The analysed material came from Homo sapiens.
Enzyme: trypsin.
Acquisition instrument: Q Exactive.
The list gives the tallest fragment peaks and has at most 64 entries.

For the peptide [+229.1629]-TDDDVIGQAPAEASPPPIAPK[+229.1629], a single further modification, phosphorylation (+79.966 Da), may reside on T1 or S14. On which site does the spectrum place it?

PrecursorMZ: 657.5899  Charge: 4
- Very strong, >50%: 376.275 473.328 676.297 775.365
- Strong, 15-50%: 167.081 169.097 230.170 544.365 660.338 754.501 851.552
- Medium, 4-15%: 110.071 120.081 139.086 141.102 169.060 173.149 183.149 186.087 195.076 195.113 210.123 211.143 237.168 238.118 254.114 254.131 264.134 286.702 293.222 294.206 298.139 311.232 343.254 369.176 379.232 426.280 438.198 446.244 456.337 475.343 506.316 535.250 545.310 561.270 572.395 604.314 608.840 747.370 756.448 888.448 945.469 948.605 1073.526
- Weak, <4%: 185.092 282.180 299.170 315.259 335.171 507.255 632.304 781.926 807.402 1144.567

The ions b4 at 676.297, b5 at 775.365 and b6 at 888.448 fit S14 and not T1. Localized to S14: [+229.1629]-TDDDVIGQAPAEAS[+79.9663]PPPIAPK[+229.1629].

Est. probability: 0.99
Interpreted peaks: 376.275 is y1 +K[+229.1629], 473.328 is y2 +P, 237.168 is y2 2+, 544.365 is y3 +A, 754.501 is y5 +PI, 851.552 is y6 +P, 426.280 is y6 2+, 948.605 is y7 +P, 446.244 is b2 +[+229.1629]-TD, 561.270 is b3 +D, 676.297 is b4 +D, 775.365 is b5 +V, 888.448 is b6 +I, 945.469 is b7 +G, 1073.526 is b8 +Q, 1144.567 is b9 +A, 747.370 is a5, 141.102 is int(AP-CO), 169.097 is int(AP), 183.149 is int(PI-CO), 186.087 is int(GQ), 195.113 is int(PP), 211.143 is int(PI), 282.180 is int(PIA), 298.139 is int(PAE), 299.170 is int(IGQ), 369.176 is int(APAE), 379.232 is int(PPIA), 230.170 is tag ion